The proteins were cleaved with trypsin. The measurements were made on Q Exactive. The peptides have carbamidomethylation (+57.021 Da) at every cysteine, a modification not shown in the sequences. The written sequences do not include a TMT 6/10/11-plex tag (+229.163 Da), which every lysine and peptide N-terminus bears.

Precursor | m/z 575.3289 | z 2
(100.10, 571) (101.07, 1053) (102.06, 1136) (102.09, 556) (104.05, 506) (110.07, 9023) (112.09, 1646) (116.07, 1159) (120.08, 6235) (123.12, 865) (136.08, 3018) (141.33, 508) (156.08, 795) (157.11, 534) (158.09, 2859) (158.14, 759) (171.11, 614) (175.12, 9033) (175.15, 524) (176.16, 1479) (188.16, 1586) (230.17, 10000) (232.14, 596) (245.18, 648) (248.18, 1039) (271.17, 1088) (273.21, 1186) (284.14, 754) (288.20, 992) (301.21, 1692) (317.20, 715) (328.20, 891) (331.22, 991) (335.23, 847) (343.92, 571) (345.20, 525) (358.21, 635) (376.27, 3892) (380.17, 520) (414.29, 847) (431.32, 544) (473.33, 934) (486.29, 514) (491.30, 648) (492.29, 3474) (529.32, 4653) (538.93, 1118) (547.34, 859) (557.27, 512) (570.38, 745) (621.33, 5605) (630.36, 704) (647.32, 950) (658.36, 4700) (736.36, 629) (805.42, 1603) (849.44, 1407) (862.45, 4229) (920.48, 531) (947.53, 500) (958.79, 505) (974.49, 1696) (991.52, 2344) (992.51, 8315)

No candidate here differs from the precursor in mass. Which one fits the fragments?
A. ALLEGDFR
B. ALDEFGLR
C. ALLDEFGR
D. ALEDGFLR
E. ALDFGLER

Answer B: ALDEFGLR. b and y ions matched to peaks: 5 for A, 12 for B, 6 for C, 9 for D and 7 for E.

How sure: 0.99
Interpreted peaks: 230.17 -> cleaved tag, 175.12 -> y1, 120.08 -> imm F, 621.33 -> y5, 658.36 -> b4, 529.32 -> b3, 862.45 -> b6, 492.29 -> y4, 158.09 -> y1-NH3, 301.21 -> b1, 112.09 -> imm R-NH3, 805.42 -> b5, 849.44 -> y7, 273.21 -> a1, 102.06 -> imm E, 271.17 -> y2-NH3, 288.20 -> y2, 328.20 -> y3-NH3, 414.29 -> b2, 630.36 -> a4, 736.36 -> y6, 171.11 -> int GL, 157.11 -> y1-H2O